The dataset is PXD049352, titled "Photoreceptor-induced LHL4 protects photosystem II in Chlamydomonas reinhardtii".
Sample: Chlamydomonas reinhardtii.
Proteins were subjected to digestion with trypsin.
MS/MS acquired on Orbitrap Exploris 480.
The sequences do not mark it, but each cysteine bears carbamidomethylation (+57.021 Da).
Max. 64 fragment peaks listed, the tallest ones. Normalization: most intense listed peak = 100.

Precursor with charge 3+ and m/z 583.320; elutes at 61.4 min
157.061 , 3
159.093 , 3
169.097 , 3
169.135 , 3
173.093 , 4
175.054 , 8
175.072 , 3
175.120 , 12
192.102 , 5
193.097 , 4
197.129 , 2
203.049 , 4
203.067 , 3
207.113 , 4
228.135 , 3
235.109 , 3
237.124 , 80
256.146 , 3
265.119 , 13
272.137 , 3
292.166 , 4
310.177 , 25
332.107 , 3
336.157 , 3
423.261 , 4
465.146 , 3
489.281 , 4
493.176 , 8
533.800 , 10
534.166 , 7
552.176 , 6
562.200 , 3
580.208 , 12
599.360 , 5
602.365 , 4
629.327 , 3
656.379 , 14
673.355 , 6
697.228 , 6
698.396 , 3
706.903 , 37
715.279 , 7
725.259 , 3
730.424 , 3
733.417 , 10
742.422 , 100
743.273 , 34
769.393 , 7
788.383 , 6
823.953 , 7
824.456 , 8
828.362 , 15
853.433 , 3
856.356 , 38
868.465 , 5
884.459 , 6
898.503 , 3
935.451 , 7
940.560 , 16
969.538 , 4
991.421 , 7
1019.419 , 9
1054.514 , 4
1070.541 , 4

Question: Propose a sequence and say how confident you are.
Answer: TYATNTRPLQLLNSR 99%

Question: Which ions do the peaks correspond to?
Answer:
175.120 y1
489.281 y4
602.365 y5
730.424 y6
940.560 y8
599.360 y10^2+
656.379 y11^2+
706.903 y12^2+
742.422 y13^2+
823.953 y14^2+
265.119 b2
336.157 b3
698.396 y12-NH3^2+
733.417 y13-H2O^2+
237.124 a2
173.093 AT internal
207.113 YA-CO internal
228.135 LN internal
235.109 YA internal
824.456 y14^2+ isotope

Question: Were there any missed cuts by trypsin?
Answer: No missed sites.